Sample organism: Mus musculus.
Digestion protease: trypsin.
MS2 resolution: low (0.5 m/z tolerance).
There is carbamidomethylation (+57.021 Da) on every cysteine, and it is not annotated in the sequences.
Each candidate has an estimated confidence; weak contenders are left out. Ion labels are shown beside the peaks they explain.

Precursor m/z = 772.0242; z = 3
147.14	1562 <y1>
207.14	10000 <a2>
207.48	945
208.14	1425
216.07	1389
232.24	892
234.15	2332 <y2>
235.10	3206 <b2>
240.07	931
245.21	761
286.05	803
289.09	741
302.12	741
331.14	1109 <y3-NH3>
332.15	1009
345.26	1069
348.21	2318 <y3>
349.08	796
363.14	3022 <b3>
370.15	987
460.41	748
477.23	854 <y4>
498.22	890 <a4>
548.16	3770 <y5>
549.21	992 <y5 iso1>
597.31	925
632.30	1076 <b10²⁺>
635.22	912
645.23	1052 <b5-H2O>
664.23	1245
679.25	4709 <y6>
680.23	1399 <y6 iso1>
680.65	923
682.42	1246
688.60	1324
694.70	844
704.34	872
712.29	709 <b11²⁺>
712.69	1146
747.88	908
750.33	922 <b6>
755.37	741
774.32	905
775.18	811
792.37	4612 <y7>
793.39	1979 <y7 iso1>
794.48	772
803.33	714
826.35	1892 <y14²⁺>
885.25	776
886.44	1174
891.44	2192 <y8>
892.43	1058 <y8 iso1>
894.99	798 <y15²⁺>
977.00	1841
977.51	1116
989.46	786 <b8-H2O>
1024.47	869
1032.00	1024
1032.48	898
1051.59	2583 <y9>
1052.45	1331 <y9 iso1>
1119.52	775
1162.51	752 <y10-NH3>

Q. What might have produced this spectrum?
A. SFQYHSKEQQCVIMAENSK
Reliability: confident

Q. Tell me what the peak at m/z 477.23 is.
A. It is y4 at m/z 477.23: the last 4 residues (ENSK), charge 1+.

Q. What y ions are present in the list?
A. y1, y2, y3, y4, y5, y6, y7, y8, y9, y14 and y15.

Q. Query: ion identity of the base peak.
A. m/z 207.14, ion a2, the first 2 residues (SF), charge 1+, minus CO.

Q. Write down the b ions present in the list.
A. b2, b3, b6, b10 and b11.